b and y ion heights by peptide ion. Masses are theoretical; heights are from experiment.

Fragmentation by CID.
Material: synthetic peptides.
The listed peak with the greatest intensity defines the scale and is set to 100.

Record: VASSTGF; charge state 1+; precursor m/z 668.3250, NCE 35
223.108;4 y_2
258.145;10 b_3
324.155;22 y_3
345.177;13 b_4
411.187;40 y_4
446.225;63 b_5
498.219;100 y_5
503.246;82 b_6
569.257;8 y_6

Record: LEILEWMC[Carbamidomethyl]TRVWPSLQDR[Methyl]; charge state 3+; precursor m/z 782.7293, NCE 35
243.134;8 b_2
356.218;10 b_3
365.198;16 y_6 2+
432.220;3 y_3
469.302;2 b_4
507.772;1 y_8 2+
545.304;6 y_4
585.823;15 y_9 2+
598.345;8 b_5
632.336;8 y_5
636.346;11 y_10 2+
666.826;57 b_10 2+
716.360;74 y_11 2+
729.389;100 y_6
809.399;61 b_12 2+
857.926;6 b_13 2+
874.922;41 y_13 2+
901.442;2 b_14 2+
915.468;34 y_7
939.443;37 y_14 2+
957.984;2 b_15 2+
995.985;36 y_15 2+
1014.537;18 y_8
1022.013;10 b_16 2+
1052.527;31 y_16 2+
1075.495;3 b_8
1079.527;4 b_17 2+
1117.048;2 y_17 2+
1176.543;3 b_9
1332.644;2 b_10
1431.716;12 y_11
1617.792;4 b_12

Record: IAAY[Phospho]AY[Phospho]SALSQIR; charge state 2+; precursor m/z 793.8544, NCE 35
256.166;3 b_3
288.203;14 y_2
344.211;4 y_6 2+
416.262;16 y_3
499.195;36 b_4
503.294;78 y_4
509.242;7 y_8 2+
544.760;10 y_9 2+
570.232;13 b_5
616.378;35 y_5
666.275;19 y_10 2+
687.415;37 y_6
701.794;74 y_11 2+
737.312;51 y_12 2+
774.447;100 y_7
813.262;21 b_6
900.294;25 b_7
971.331;19 b_8
1017.477;41 y_8
1084.415;34 b_9
1088.514;77 y_9
1171.447;4 b_10
1299.506;12 b_11
1331.543;24 y_10
1402.580;9 y_11
1412.590;20 b_12

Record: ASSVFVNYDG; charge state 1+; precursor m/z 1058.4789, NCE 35
354.130;2 y_3
468.173;5 y_4
492.245;13 b_5
567.241;19 y_5
591.314;35 b_6
705.357;24 b_7
714.309;44 y_6
813.378;9 y_7
868.420;73 b_8
900.410;11 y_8
983.447;100 b_9
987.442;1 y_9

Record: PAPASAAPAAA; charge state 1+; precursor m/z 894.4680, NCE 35
337.187;2 b_4
400.219;7 y_5
424.219;12 b_5
471.256;32 y_6
495.256;24 b_6
566.293;38 b_7
663.346;32 b_8
726.378;86 y_9
734.383;69 b_9
797.415;4 y_10
805.420;100 b_10

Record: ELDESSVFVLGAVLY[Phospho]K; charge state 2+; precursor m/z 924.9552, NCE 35
358.161;3 b_3
390.142;29 y_2
471.757;5 y_8 2+
487.203;8 b_4
503.227;32 y_3
545.291;3 y_9 2+
574.235;4 b_5
594.825;3 y_10 2+
602.295;27 y_4
638.341;9 y_11 2+
661.268;5 b_6
673.332;17 y_5
681.857;5 y_12 2+
730.354;100 y_6
746.378;19 y_13 2+
760.336;24 b_7
803.892;16 y_14 2+
843.438;60 y_7
860.434;34 y_15 2+
907.404;81 b_8
942.506;28 y_8
1006.473;16 b_9
1089.574;98 y_9
1119.557;33 b_10
1176.578;11 b_11
1188.643;18 y_10
1247.615;17 b_12
1275.675;18 y_11
1346.684;15 b_13
1362.707;16 y_12
1459.768;9 b_14
1491.750;4 y_13
1606.776;11 y_14
1702.798;13 b_15
1719.860;1 y_15

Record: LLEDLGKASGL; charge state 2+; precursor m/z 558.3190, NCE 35
189.123;9 y_2
227.175;36 b_2
276.155;5 y_3
323.200;2 y_7 2+
347.193;6 y_4
356.218;20 b_3
385.226;2 b_7 2+
420.745;1 b_8 2+
445.235;18 y_9 2+
464.261;4 b_9 2+
471.245;29 b_4
475.287;29 y_5
492.772;51 b_10 2+
501.777;18 y_10 2+
532.309;100 y_6
584.329;47 b_5
641.350;13 b_6
645.393;17 y_7
760.420;38 y_8
769.445;13 b_7
840.483;14 b_8
889.463;75 y_9
927.515;28 b_9
984.536;9 b_10
1002.547;3 y_10

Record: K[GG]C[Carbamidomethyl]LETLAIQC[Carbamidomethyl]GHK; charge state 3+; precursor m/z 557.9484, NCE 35
171.100;2 y_3 2+
251.116;2 y_4 2+
258.634;2 b_3 2+
284.172;5 y_2
315.145;6 y_5 2+
323.155;3 b_4 2+
341.193;10 y_3
371.687;36 y_6 2+
373.679;4 b_5 2+
403.176;13 b_2
407.205;55 y_7 2+
430.221;15 b_6 2+
463.747;16 y_8 2+
465.739;25 b_7 2+
501.224;100 y_4
514.271;65 y_9 2+
516.260;27 b_3
522.281;11 b_8 2+
578.793;13 y_10 2+
586.311;2 b_9 2+
629.282;79 y_5
635.335;32 y_11 2+
645.302;25 b_4
666.326;9 b_10 2+
715.350;42 y_12 2+
742.366;79 y_6
746.350;39 b_5
763.366;28 b_12 2+
813.404;63 y_7
859.434;30 b_6
926.488;5 y_8
930.471;60 b_7
1027.535;4 y_9
1043.555;7 b_8
1171.614;2 b_9

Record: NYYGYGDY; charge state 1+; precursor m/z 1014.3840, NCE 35
297.108;1 y_2
354.130;3 y_3
441.177;21 b_3
498.198;14 b_4
517.193;13 y_4
574.214;28 y_5
661.262;36 b_5
718.283;8 b_6
737.278;100 y_6
833.310;46 b_7
900.341;10 y_7

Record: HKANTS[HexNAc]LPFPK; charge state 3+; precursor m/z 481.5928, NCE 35
147.113;4 y_1
169.103;12 b_3 2+
226.124;22 b_4 2+
244.166;71 y_2
244.647;12 y_4 2+
266.161;71 b_2
337.198;13 b_3
391.234;5 y_3
421.704;9 b_6 2+
446.245;5 y_6 2+
451.241;11 b_4
478.246;5 b_7 2+
488.287;70 y_4
552.289;100 b_5
553.790;2 y_8 2+
600.306;5 b_9 2+
601.371;20 y_5
648.833;11 b_10 2+
653.356;7 y_10 2+
891.482;1 y_6